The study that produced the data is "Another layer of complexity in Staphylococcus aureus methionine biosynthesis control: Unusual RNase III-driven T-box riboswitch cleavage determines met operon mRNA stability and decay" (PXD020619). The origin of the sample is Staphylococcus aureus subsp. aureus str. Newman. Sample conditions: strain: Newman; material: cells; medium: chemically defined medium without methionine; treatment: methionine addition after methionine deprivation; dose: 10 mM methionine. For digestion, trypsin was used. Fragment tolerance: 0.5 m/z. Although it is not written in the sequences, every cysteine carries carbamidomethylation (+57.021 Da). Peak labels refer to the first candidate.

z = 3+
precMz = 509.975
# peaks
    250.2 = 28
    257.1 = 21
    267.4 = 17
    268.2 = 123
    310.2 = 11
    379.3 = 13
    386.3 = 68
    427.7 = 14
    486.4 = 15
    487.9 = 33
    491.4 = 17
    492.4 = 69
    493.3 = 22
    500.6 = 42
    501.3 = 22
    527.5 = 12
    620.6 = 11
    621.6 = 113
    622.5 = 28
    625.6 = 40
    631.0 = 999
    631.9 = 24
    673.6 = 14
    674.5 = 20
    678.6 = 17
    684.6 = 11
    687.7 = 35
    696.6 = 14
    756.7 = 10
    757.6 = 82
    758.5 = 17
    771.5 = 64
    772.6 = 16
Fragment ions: y2 +LK(+8.01) (268.2), y7 (771.5), y7(2+) (386.3), b4 (492.4), b5 +E (621.6), b6 +K(+8.01) (757.6), b8(2+) +PF (501.3), b11(2+) +GSD (631.0), b12(2+) +L (687.7), y2-18 (250.2), b4 13C (493.3), b5 13C (622.5), b6 13C (758.5), y7 13C (772.6)
Best hit: R(+10.01)LVIEK(+8.01)PFGSDLK(+8.01) - 99%
Modified residues: a heavy SILAC label on R1, a heavy SILAC label on K6 and a heavy SILAC label on K13; Formula: C51[13C]18H116N10[15N]8O19; Theoretical neutral mass: 1526.9031 Da; Matched intensity: 83%; Backbone bonds with an ion: 6 of 12; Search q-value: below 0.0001; Taxon: Staphylococcus aureus; Order not fixed by the main ion series: R1-I4, P7-F8, G9-D11